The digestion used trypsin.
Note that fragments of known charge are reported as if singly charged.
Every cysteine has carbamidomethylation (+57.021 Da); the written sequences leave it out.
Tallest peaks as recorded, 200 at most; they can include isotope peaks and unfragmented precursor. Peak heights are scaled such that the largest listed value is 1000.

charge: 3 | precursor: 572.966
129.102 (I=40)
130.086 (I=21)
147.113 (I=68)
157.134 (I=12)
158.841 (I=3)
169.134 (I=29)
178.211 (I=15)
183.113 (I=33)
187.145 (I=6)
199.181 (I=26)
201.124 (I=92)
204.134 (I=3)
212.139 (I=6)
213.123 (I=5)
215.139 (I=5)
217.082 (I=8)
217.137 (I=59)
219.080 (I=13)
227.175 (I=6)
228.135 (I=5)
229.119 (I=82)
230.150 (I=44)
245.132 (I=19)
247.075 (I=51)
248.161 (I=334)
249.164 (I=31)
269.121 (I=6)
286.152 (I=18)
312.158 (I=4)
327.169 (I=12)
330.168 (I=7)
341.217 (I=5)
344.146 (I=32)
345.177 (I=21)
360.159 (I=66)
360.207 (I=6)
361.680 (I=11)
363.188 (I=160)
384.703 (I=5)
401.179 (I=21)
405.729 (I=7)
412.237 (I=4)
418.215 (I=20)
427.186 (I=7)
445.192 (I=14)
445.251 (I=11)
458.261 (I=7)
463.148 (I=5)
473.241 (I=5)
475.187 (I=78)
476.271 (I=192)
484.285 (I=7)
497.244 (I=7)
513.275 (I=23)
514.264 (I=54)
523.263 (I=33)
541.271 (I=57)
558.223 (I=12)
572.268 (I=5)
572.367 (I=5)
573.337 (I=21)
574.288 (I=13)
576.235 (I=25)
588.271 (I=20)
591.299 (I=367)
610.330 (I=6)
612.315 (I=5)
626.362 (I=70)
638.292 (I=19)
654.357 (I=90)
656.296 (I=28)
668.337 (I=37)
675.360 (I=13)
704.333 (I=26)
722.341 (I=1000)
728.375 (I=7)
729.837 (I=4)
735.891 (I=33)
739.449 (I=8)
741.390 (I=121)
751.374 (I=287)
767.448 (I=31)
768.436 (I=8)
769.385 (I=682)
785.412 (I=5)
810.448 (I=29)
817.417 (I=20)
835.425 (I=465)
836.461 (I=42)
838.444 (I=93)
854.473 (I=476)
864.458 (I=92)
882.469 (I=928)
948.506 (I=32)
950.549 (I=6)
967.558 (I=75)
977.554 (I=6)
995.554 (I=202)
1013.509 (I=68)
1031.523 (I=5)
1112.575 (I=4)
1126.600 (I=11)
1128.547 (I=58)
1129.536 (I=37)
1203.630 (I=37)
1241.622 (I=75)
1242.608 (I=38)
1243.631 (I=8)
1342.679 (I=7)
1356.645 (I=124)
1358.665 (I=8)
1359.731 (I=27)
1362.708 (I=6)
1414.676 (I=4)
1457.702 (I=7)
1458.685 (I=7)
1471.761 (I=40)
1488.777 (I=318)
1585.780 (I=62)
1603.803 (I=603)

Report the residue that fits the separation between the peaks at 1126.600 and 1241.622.
They sit 115.022 apart, and that matches aspartate (D) (residue mass 115.027).

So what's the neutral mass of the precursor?
(m/z − 1.00728) × 3 = 1715.876 Da.

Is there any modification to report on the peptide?
No.

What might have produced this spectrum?
LDERPGTIIMDIDTK [firm]

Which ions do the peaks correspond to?
| m/z | ion |
|---|---|
| 129.102 | y1-H2O |
| 130.086 | y1-NH3 |
| 147.113 | y1 |
| 187.145 | int(TI-CO) |
| 199.181 | int(II-CO) |
| 201.124 | a2 |
| 215.139 | int(TI) |
| 217.082 | int(DT) |
| 217.137 | int(IM-CO) |
| 219.080 | int(MD-CO) |
| 227.175 | int(II) |
| 229.119 | b2 |
| 230.150 | y2-H2O |
| 245.132 | int(IM) |
| 247.075 | int(MD) |
| 248.161 | y2 |
| 249.164 | y2 M+1 |
| 286.152 | int(ER) |
| 330.168 | a3 |
| 344.146 | int(DID) |
| 345.177 | y3-H2O |
| 360.159 | int(IMD) |
| 363.188 | y3 |
| 401.179 | int(DER) |
| 418.215 | y7++ |
| 445.192 | int(DIDT) |
| 458.261 | y4-H2O |
| 473.241 | int(IIMD) |
| 475.187 | int(MDID) |
| 476.271 | y4 |
| 514.264 | b4 |
| 591.299 | y5 |
| 612.315 | b11-H2O++ |
| 668.337 | b6 |
| 704.333 | y6-H2O |
| 722.341 | y6 |
| 735.891 | y13-H2O++ |
| 741.390 | a7 |
| 751.374 | b7-H2O |
| 769.385 | b7 |
| 817.417 | y7-H2O |
| 835.425 | y7 |
| 854.473 | a8 |
| 864.458 | b8-H2O |
| 882.469 | b8 |
| 948.506 | y8 |
| 967.558 | a9 |
| 995.554 | b9 |
| 1126.600 | b10 |
| 1203.630 | y11 |
| 1241.622 | b11 |
| 1359.731 | y12 |
| 1471.761 | y13-NH3 |
| 1488.777 | y13 |
| 1585.780 | y14-H2O |
| 1603.803 | y14 |

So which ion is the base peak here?
m/z 722.341 is assigned as y6, that is, the last 6 residues (MDIDTK), charge 1+.